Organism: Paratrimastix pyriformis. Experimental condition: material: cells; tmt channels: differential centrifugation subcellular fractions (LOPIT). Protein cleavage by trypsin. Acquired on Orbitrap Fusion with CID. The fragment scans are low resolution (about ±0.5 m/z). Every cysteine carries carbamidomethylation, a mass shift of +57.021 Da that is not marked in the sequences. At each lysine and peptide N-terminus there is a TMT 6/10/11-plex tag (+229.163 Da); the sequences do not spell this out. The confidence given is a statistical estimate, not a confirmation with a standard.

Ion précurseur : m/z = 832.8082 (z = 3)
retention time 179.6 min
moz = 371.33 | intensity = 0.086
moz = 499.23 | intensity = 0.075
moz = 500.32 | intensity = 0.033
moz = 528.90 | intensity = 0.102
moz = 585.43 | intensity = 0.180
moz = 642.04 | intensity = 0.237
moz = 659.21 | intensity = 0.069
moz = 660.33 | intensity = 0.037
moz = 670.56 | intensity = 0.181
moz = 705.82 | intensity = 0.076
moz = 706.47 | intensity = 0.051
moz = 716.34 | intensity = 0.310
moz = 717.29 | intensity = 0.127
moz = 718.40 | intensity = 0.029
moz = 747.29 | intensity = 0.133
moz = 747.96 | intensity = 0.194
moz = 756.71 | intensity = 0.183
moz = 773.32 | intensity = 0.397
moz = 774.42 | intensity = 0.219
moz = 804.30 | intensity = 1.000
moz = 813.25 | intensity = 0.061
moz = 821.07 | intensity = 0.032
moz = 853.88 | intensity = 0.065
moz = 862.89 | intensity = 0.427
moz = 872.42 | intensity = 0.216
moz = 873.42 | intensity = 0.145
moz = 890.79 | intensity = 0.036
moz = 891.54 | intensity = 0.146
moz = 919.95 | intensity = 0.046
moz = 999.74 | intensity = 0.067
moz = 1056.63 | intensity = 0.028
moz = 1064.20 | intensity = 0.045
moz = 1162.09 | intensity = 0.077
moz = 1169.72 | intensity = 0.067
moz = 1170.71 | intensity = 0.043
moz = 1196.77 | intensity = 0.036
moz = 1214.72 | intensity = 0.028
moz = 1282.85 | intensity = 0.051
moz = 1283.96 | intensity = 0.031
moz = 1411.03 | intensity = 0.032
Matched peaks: y3 (371.33) | y4 (499.23) | y4 isotope (500.32) | b8++ (528.90) | b9++ (585.43) | b10++ (642.04) | y5 (659.21) | y5 isotope (660.33) | b11++ (670.56) | b12++ (705.82) | y6 (716.34) | y6 isotope (717.29) | b13-H2O++ (747.29) | b13++ (756.71) | y7 or b5 (773.32) | b14-H2O++ (804.30) | b14++ (813.25) | b15++ or y17++ (862.89) | y8 (872.42) | y8 isotope (873.42) | b8 (1056.63) | b9 (1169.72) | b9 isotope (1170.71) | y12 (1214.72) | b10 (1282.85) | b10 isotope (1283.96) | b12 (1411.03)
Top hit: VVSEELLGLLGATLVGGCQPVR
Est. probability: 99%
Modified residues: only the fixed ones
Chemical formula: C107[13C]4H191N28[15N]O33S
Calculated monoisotopic mass: 2495.3984 Da
Precursor error: +1.7 ppm
Share of listed intensity explained: 81%
Bond coverage: 11 of 21
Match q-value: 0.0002
From protein: Hect e3 ubiquitin (PAPYR_5611, A0ABQ8UHC6)
Species: Paratrimastix pyriformis
Precursor neutral mass: 2495.403 Da
Residues whose order the peaks leave open: V1-G8, V15-G16, P20-R22